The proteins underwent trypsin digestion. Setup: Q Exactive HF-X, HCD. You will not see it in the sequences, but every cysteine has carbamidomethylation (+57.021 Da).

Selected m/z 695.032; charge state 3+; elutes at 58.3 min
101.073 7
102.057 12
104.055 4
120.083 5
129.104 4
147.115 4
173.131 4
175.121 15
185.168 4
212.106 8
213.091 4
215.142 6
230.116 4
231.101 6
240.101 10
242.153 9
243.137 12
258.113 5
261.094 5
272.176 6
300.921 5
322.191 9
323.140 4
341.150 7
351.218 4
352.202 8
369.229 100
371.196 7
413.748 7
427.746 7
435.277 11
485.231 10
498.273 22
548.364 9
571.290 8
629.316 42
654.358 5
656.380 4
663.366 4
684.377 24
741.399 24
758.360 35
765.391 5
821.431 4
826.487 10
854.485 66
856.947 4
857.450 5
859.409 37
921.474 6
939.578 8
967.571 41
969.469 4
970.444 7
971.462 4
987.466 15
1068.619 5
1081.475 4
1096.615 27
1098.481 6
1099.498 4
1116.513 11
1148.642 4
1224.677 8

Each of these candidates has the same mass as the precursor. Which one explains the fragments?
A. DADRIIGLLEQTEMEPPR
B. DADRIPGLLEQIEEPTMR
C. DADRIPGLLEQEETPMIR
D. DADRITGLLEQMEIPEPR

Final answer: A, DADRIIGLLEQTEMEPPR.

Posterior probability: 0.99
Identified fragments: Q immonium at 101.073 | E immonium at 102.057 | M immonium at 104.055 | y1 at 175.121 | internal QT-H2O at 212.106 | internal TE-H2O at 213.091 | internal LE-CO at 215.142 | internal QT at 230.116 | internal TE at 231.101 | internal EQ-H2O at 240.101 | internal LE at 243.137 | internal EQ at 258.113 | internal EM at 261.094 | y2 at 272.176 | y3-H2O at 351.218 | y3-NH3 at 352.202 | y3 at 369.229 | internal LEQ at 371.196 | b8++ at 427.746 | y8-H2O++ at 485.231 | y4 at 498.273 | b5 at 571.290 | y5 at 629.316 | b12-H2O++ at 654.358 | a6 at 656.380 | b12++ at 663.366 | b6 at 684.377 | b7 at 741.399 | y6 at 758.360 | a8 at 826.487 | b8 at 854.485 | y7 at 859.409 | a9 at 939.578 | b9 at 967.571 | y8-NH3 at 970.444 | y8 at 987.466 | a10 at 1068.619 | b10 at 1096.615 | y9 at 1116.513 | b11 at 1224.677